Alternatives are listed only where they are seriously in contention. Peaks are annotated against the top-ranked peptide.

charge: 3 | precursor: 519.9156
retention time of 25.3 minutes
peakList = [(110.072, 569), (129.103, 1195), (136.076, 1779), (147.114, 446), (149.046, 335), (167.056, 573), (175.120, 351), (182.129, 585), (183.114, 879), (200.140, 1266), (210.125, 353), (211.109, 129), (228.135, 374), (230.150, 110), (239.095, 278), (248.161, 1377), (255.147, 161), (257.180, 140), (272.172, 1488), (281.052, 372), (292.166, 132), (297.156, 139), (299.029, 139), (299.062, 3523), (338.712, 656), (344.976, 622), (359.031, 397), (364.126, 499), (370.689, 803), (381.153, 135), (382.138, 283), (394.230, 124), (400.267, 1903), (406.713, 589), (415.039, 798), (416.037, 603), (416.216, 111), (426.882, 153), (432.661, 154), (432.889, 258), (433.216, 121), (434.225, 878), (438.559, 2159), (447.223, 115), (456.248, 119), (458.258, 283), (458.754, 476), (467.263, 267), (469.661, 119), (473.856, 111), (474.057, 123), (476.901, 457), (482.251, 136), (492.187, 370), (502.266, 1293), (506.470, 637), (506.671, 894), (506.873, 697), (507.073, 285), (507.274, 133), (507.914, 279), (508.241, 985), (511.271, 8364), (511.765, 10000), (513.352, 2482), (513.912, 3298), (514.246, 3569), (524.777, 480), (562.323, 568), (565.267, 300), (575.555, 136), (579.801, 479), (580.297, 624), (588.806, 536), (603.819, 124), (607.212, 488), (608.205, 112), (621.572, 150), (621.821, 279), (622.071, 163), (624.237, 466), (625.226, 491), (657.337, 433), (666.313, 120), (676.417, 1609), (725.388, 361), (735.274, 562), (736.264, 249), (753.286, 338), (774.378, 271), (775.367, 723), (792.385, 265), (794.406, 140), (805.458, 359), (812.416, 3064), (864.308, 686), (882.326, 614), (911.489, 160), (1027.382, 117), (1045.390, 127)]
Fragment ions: 175.120 -> y1 +R, 272.172 -> y2 +P, 400.267 -> y3 +K, 513.352 -> y4 +I, 257.180 -> y4(2+), 676.417 -> y5 +Y, 338.712 -> y5(2+), 805.458 -> y6 +E, 467.263 -> y7(2+) +Q, 524.777 -> y8(2+) +D, 588.806 -> y9(2+) +Q, 657.337 -> y10(2+) +H, 438.559 -> y10(3+), 476.901 -> y11(3+) +D, 382.138 -> b3 +EDH, 625.226 -> b5 +QD, 753.286 -> b6 +Q, 882.326 -> b7 +E, 1045.390 -> b8 +Y, 255.147 -> y2-NH3, 394.230 -> y6-H2O(2+), 458.258 -> y7-H2O(2+), 458.754 -> y7-NH3(2+), 579.801 -> y9-H2O(2+), 580.297 -> y9-NH3(2+), 364.126 -> b3-H2O, 492.187 -> b4-H2O, 607.212 -> b5-H2O, 735.274 -> b6-H2O, 864.308 -> b7-H2O, 432.661 -> b7-H2O(2+), 1027.382 -> b8-H2O, 513.912 -> prec-H2O(3+), 514.246 -> prec-NH3(3+), 381.153 -> int DHQ, 110.072 -> immonium H, 136.076 -> immonium Y
Interpretation: EDHQDQEYIKPR
ID confidence: firm, 99%
PTMs: none | Formula: C66H100N20O24 | Matched intensity: 37% | Cleavages seen: 11 of 11 | Protein match: UBX domain-containing protein 2B (UBXN2B, Q14CS0) | Species: Homo sapiens | Measured neutral mass: 1556.725 Da

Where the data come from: Taxonomy: Homo sapiens. The method of fragmentation was HCD.